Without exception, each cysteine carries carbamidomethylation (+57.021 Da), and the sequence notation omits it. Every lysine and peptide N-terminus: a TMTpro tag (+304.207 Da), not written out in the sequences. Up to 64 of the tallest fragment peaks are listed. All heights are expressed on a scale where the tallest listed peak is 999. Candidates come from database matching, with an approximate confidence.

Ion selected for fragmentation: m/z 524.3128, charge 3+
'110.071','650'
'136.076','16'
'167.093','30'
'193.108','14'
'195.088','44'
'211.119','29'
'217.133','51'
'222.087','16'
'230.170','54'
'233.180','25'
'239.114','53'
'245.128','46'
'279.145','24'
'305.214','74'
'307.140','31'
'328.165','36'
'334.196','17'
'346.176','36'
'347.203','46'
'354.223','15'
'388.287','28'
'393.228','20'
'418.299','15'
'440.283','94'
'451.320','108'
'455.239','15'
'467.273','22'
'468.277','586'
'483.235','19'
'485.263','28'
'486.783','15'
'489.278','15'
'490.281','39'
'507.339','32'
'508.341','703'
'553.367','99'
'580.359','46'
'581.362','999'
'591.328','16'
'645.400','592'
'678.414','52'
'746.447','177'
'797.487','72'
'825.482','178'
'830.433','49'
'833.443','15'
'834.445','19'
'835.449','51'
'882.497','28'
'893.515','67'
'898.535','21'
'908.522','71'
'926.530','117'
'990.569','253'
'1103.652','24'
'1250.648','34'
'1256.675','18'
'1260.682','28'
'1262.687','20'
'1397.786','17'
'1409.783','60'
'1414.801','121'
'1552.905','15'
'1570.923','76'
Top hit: YIPFTHGK
Confidence: 99%
Modifications: only the fixed ones
Formula: C63[13C]14H117N13[15N]4O17
Theoretical neutral mass: 1569.9164 Da
Precursor error: +0.1 ppm
Bond coverage: 7 of 7
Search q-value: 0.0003
From protein: Protein RER1 (Rer1, Q498C8)
Residues: 174-181
Taxon: Rattus norvegicus
Peak assignments:
110.071,imm(H)
136.076,imm(Y)
167.093,int. HG-CO
195.088,int. HG
211.119,int. TH-CO
217.133,int. PF-CO
239.114,int. TH
245.128,int. PF
305.214,whole tag
328.165,int. PFT-H2O
346.176,int. PFT
440.283,a1
451.320,y1
468.277,b1
483.235,int. PFTH
486.783,y6-H2O^2
508.341,y2
553.367,a2
581.362,b2
645.400,y3
678.414,b3
746.447,y4
797.487,a4
825.482,b4
893.515,y5
898.535,a5
908.522,b5-H2O
926.530,b5
990.569,y6
1103.652,y7
1570.923,precursor

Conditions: Sampled organism(s): Rattus norvegicus. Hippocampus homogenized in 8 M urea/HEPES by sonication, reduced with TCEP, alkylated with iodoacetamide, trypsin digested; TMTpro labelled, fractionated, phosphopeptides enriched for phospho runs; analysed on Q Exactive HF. Experimental condition: material: hippocampus; time: young adult (8 weeks old at start); tmt mix: ethanol gavage and water gavage rats; fraction: 19. Cleaved with trypsin. What were the spectra measured on? Q Exactive HF.